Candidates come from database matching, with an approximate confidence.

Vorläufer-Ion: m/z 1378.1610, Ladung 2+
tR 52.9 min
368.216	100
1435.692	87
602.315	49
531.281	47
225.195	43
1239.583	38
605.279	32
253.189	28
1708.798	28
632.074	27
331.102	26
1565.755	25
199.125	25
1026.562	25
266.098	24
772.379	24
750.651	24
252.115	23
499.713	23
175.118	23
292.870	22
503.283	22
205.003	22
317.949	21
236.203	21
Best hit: [Delta:H(2)C(2)]-IIDYASTSGTLGDPVTFGLTDSDLDR
Estimated confidence: low
Peak assignments: y1 175.118, y5 605.279, y11 1239.583, y13 1435.692, b2 253.189, b3 368.216, b4 531.281, b5 602.315, b7-18 772.379, a2 225.195, a4 503.283

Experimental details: Origin (species): Flavobacterium johnsoniae UW101. The sample: strain: UW101; material: soluble fraction; extract: SDS-PAGE gel bands, trypsin digest. Proteolysis: trypsin. The instrument used was Orbitrap Fusion Lumos.